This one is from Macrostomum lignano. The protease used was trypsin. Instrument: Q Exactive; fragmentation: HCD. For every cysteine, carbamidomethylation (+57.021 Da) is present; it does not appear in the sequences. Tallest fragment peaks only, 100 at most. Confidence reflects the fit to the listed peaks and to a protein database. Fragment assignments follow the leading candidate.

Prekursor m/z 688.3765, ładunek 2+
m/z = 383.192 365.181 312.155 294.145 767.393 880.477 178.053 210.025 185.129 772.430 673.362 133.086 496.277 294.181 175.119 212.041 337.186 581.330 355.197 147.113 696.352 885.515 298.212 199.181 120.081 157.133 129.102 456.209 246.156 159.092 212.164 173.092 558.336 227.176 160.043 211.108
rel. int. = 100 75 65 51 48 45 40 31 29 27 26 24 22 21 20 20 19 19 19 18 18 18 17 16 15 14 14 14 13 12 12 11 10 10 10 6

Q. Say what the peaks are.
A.
- b4, 383.192
- b4-H2O, 365.181
- b3, 312.155
- b3-H2O, 294.145
- y7, 767.393
- y8, 880.477
- AL internal, 185.129
- b5, 496.277
- y2, 294.181
- y5, 581.330
- a4, 355.197
- y1, 147.113
- y6, 696.352
- ALL internal, 298.212
- LL-CO internal, 199.181
- immonium F, 120.081
- AL-CO internal, 157.133
- y1-H2O, 129.102
- TA internal, 173.092
- LL internal, 227.176
- b2, 211.108

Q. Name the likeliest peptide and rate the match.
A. (-17.03)-QVTALLADSSLFK
Confidence: 99%

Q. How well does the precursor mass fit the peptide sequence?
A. Against the calculated m/z of 688.3770, the error is -0.8 ppm.